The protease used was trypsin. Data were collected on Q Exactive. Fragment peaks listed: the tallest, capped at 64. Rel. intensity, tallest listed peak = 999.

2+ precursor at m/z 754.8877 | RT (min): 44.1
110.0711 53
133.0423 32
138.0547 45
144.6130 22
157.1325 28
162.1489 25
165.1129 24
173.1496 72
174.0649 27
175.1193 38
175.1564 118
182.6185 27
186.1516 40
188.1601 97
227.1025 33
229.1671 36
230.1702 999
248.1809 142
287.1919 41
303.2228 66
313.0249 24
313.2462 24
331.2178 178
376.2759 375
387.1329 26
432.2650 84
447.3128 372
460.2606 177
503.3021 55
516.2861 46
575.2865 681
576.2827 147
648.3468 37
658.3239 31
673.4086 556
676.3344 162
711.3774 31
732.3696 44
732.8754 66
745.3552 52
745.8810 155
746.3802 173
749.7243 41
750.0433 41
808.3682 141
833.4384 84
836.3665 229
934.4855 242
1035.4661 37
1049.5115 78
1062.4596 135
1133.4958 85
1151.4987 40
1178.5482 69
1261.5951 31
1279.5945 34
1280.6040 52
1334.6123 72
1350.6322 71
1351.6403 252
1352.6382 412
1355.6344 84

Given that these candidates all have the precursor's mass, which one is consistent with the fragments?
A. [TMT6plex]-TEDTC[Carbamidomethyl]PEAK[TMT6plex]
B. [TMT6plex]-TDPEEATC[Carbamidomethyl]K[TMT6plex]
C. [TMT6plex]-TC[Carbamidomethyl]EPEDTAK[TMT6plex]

Best fit: A
Count the b and y ions that match: 14 for A, 4 for B and 6 for C.

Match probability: 99%
Ion assignments:
133.0423: imm. C(cam)
227.1025: PE internal
230.1702: intact tag
303.2228: a1
331.2178: b1
376.2759: y1
387.1329: C[Carbamidomethyl]PE internal
432.2650: a2
447.3128: y2
460.2606: b2
575.2865: b3
658.3239: b4-H2O
673.4086: y4
676.3344: b4
745.8810: p-H2O^2
746.3802: p-NH3^2
808.3682: a5
833.4384: y5
836.3665: b5
934.4855: y6
1049.5115: y7
1062.4596: b7
1133.4958: b8
1178.5482: y8